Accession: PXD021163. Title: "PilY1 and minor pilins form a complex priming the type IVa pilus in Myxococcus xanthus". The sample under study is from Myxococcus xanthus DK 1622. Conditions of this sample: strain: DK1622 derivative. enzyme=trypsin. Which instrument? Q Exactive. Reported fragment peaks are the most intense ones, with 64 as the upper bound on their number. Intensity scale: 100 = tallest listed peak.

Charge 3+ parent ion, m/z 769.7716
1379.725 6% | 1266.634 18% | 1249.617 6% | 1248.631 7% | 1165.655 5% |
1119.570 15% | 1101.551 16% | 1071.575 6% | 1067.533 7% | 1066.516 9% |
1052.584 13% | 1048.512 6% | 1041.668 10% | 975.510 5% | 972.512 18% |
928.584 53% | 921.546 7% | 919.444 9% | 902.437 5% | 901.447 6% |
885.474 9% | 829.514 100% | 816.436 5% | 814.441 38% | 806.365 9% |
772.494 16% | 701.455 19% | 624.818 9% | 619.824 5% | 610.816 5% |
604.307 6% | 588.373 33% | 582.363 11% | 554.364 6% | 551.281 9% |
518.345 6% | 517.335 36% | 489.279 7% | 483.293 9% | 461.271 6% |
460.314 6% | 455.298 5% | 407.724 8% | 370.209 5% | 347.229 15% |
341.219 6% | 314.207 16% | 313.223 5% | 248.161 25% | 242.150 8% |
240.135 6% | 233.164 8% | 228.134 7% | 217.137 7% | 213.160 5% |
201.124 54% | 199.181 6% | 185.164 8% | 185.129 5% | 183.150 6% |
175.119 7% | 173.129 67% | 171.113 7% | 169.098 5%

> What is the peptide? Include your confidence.
TVLFKEQEGSFLVGALAGLVTK
Match probability: 99%

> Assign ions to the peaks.
248.16 y2
347.23 y3
460.31 y4
517.34 y5
588.37 y6
701.46 y7
772.49 y8
829.51 y9
928.58 y10
1041.67 y11
201.12 b2
314.21 b3
461.27 b4
975.51 b8
1119.57 b10
1266.63 b11
1379.73 b12
1101.55 b10-H2O
551.28 b10-H2O(2+)
1248.63 b11-H2O
1249.62 b11-NH3
624.82 b11-H2O(2+)
173.13 a2
171.11 int(GL)
185.13 int(AL)
185.16 int(VL-CO)
213.16 int(VL)
228.13 int(VGA)
242.15 int(GAL)
341.22 int(LVGA)

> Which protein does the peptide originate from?
Lipoprotein, BMP family (MXAN_5711, Q1D0H4), residues 181 to 202.